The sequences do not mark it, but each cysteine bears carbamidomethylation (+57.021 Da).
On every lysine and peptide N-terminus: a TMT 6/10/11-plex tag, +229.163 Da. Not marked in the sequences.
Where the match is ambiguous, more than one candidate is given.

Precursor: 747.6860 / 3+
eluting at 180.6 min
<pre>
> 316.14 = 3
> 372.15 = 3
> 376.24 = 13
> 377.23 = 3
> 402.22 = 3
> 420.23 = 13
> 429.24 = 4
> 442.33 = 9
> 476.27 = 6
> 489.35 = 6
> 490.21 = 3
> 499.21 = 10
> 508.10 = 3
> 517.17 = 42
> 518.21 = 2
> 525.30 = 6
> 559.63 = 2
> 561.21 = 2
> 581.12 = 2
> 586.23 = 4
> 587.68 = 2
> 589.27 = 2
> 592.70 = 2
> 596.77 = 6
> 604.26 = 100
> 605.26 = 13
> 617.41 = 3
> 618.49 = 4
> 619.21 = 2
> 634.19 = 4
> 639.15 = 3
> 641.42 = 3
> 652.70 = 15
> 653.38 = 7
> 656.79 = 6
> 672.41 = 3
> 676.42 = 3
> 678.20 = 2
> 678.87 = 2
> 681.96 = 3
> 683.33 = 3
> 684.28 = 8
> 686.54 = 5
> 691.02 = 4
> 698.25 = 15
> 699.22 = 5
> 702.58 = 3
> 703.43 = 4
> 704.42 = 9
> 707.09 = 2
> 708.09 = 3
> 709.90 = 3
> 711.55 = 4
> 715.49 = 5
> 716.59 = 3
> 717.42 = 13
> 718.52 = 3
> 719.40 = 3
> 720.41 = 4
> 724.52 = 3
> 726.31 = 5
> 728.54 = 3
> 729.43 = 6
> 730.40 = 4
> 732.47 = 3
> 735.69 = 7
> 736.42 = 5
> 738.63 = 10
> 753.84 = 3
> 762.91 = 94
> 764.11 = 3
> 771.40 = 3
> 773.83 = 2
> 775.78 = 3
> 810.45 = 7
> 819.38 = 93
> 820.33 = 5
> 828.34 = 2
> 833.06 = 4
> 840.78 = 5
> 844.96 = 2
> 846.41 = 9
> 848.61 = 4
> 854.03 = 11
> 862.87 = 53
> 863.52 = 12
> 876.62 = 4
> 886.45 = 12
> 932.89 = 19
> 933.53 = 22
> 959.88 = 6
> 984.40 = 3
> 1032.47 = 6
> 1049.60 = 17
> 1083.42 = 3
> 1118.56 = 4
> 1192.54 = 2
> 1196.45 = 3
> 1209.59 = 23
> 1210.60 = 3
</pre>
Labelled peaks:
y3 +HTY	420.23
y4 +P	517.17
y5 +S	604.26
y6 +L	717.42
y7 +E	846.41
y8 +W	1032.47
y9 +C	1192.54
b2 +LV	442.33
b5 +NQS	771.40
b6 +D	886.45
b7 +Y	1049.60
b8 +C	1209.59
b9²⁺ +W	698.25
b10²⁺ +E	762.91
b11²⁺ +L	819.38
b12²⁺ +S	862.87
y3-H2O	402.22
y4-H2O	499.21
y5-H2O	586.23
b12-H2O²⁺	854.03
y4 iso1	518.21
y6 iso1	718.52
b8 iso1	1210.60
Potential peptides: {"LVNQSDYCWELSPHTY": "confident"}
PTMs: only the fixed ones | Elemental formula: C98[13C]4H146N23[15N]O31S | Precursor error: -2.2 ppm | Matched intensity: 59% | Backbone bonds with an ion: 10 of 15 | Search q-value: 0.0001 | Measured neutral mass: 2240.036 Da | Peptide ends: one end was not made by the enzyme

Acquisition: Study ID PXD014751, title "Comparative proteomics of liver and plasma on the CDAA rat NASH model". Source species: Rattus norvegicus. Sample conditions: strain: Han Wistar (RjHan:WI); time: 12 weeks on diet; diet: CDAA and CSAA animals mixed in one TMT plex. Enzyme: trypsin. Tandem mass spectra were obtained on Orbitrap Fusion Lumos by means of CID fragmentation. Fragments were measured at unit resolution, so match them within 0.5 m/z.